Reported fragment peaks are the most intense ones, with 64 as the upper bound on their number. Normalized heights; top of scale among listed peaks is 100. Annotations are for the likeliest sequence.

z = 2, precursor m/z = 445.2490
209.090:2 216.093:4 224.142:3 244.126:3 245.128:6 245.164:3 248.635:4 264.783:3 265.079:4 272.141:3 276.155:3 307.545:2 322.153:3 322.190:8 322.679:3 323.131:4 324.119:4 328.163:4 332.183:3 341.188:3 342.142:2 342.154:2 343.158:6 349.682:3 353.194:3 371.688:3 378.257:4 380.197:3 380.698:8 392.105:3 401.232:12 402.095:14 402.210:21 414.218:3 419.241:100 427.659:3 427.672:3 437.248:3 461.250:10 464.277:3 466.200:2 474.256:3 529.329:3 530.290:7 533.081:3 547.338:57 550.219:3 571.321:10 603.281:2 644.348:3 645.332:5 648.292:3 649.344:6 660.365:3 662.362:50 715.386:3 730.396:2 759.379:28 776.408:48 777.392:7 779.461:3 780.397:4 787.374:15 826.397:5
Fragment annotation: y2 322.190, y3 419.241, y4 547.338, y5 662.362, y6 776.408, b3 343.158, b6 715.386, y3-H2O 401.232, y3-NH3 402.210, y4-H2O 529.329, y5-H2O 644.348, y5-NH3 645.332, y5-H2O 2+ 322.679, y6-NH3 759.379, y6-NH3 2+ 380.197, b6-NH3 2+ 349.682, internal PF 245.128
Leading candidate: LNDKPFR, very strong
Mods: none | Calculated mass: 888.4818 Da | Precursor error: +1.9 ppm | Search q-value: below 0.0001 | Source protein: Zinc metalloprotease (CCNA_00251, A0A0H3C5H5) | Position in protein: 89-95 | Protein's organism: Caulobacter vibrioides | Stretches of unproven order: none

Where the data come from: Sampled organism(s): Caulobacter vibrioides NA1000. Recorded for this sample: strain: NA1000; material: whole cells. The sample was digested using trypsin. Mass spectrometer: timsTOF Pro.